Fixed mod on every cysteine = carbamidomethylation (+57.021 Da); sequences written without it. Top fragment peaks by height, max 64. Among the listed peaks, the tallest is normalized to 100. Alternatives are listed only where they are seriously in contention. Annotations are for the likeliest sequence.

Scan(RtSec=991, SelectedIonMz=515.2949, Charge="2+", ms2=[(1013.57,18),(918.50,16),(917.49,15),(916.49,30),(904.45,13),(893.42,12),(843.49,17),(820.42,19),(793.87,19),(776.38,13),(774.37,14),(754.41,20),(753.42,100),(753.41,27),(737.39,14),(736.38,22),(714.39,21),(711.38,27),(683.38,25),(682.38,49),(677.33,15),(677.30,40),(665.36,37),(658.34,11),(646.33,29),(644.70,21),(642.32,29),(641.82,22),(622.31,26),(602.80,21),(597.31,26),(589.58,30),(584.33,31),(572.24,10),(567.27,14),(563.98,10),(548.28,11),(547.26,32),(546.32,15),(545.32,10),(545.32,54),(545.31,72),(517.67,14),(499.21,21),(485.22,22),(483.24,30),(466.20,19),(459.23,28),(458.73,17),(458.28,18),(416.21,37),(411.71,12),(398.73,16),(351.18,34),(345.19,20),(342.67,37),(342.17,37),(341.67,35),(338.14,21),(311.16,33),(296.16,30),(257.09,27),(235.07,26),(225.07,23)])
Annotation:
345.19	y3
458.28	y4
545.31	y5
682.38	y6
342.17	y6^2
753.42	y7
916.49	y8
458.73	y8^2
485.22	b4
572.24	b5
736.38	y7-NH3
683.38	y6+i
754.41	y7+i
917.49	y8+i
First choice: IYAHSLIGR
Conf.: 99%
Chemical formula: C47H76N14O12
Precursor mass error: -1.4 ppm
Share of listed intensity explained: 28%
Cleavages seen: 6 of 8
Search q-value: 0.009
Precursor neutral mass: 1028.575 Da

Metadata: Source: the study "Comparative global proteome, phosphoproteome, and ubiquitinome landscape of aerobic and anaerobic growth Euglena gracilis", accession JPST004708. The sample originates from Euglena gracilis. Recorded for this sample: strain: NIES-48; material: cells; treatment: anaerobic (sealed, dark, no shaking, 2 days); medium: nitrogen-free modified Cramer-Myers medium pH 3.5; extract: K-epsilon-GG ubiquitin remnant peptide enrichment; method: timsTOF HT, 60 min gradient, DDA. The enzyme used for digestion was trypsin. Fragment m/z values are accurate only to about 0.5.